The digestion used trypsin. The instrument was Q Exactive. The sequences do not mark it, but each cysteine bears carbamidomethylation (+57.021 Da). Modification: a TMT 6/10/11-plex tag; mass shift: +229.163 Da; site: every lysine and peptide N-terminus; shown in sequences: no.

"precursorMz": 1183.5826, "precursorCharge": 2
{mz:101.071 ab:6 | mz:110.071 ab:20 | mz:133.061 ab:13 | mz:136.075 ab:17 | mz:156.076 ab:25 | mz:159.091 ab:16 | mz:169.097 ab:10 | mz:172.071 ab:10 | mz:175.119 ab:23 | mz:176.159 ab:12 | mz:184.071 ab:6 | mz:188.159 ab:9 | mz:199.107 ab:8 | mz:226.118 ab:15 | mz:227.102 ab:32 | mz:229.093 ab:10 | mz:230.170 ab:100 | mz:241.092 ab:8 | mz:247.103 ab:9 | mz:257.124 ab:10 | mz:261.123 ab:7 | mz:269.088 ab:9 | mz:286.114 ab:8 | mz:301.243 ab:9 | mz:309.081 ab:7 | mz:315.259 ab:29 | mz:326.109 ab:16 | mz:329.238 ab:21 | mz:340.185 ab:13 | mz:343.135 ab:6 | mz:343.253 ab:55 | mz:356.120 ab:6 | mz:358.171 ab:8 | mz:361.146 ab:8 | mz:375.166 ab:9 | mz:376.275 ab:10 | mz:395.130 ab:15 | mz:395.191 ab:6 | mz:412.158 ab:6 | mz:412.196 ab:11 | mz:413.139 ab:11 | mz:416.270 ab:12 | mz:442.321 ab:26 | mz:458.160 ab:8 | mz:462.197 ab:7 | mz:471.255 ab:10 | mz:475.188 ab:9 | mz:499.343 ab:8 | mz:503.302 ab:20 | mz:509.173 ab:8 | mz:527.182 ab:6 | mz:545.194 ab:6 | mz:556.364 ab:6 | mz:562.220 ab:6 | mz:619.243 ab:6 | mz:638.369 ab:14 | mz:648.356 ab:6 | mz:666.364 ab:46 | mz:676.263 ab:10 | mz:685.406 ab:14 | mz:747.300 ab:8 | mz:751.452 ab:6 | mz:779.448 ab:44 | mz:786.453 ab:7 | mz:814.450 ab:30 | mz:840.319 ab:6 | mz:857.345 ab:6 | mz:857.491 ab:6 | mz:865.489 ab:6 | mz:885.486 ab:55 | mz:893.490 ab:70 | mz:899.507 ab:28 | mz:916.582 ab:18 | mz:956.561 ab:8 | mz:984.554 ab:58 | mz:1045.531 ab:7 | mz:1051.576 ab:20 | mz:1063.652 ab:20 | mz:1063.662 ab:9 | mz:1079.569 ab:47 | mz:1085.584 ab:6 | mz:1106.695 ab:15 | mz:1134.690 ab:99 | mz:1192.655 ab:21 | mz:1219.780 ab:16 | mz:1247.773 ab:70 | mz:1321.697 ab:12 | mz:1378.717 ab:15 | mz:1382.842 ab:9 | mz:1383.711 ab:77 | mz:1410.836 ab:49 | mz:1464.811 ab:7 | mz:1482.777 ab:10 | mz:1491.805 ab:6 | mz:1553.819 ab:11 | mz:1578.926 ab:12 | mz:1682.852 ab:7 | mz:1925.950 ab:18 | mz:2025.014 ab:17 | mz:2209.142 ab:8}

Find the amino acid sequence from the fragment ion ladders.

The neutral mass is 2365.151 Da for the 2+ precursor at m/z 1183.5826.

y ions: C-terminus first, starting mass water plus a proton (19.018):
y1 133.061: +114.043 = N
y 247.103: +114.042 = perhaps N, or G + G
y 361.146: +114.043 = N
y 475.188: +114.042 = perhaps N, or G + G
y 562.220: +87.032 = S
y 619.243: +57.023 = G
y 676.263: +57.020 = G
y 747.300: +71.037 = A
End of the y ladder to MH+: 1618.86 = an unread stretch

b series, N-terminal residue first, counted from a proton (1.007):
b1 329.238: +328.231 = V with the terminal +229.16
b2 416.270: +87.032 = S
b3 503.302: +87.032 = S
b4 666.364: +163.062 = Y
b5 779.448: +113.084 = L/I
b6 893.490: +114.042 = N
b7 1079.569: +186.079 = W
b8 1192.655: +113.086 = L/I
b9 1321.697: +129.042 = E
b10 1378.717: +57.020 = G
b11 1491.805: +113.088 = L/I

From b 1491.805, y 747.300 and the neutral mass: 128.06 = Q

Together the steps give VSSYLNWLEGLQAGGS<gap 114.042>N<gap 114.042>N, with each open stretch written as its mass. Read L as L or I.

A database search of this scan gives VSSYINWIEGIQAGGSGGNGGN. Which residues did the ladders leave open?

GG weighs 114.043, for the gap of 114.042.
GG weighs 114.043, for the gap of 114.042.
Whole peptide: calculated 2365.150 Da, measured 2365.151.

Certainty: 99%
Assigned peaks:
ion	m/z
immonium Q	101.071
y1	133.061
immonium Y	136.075
immonium W	159.091
y2-H2O	172.071
y3-H2O	229.093
cleaved tag	230.170
y3	247.103
internal QAG	257.124
internal GGNG	286.114
a1	301.243
b1	329.238
y4-H2O	343.135
y4	361.146
b2	416.270
y6-NH3	458.160
y6	475.188
b3	503.302
y7-NH3	545.194
y7	562.220
y8	619.243
a4	638.369
b4-H2O	648.356
b4	666.364
y9	676.263
y10	747.300
a5	751.452
b5	779.448
y11-H2O	857.345
b6	893.490
a7	1051.576
b7	1079.569
b8	1192.655
b9	1321.697
b10	1378.717
b11	1491.805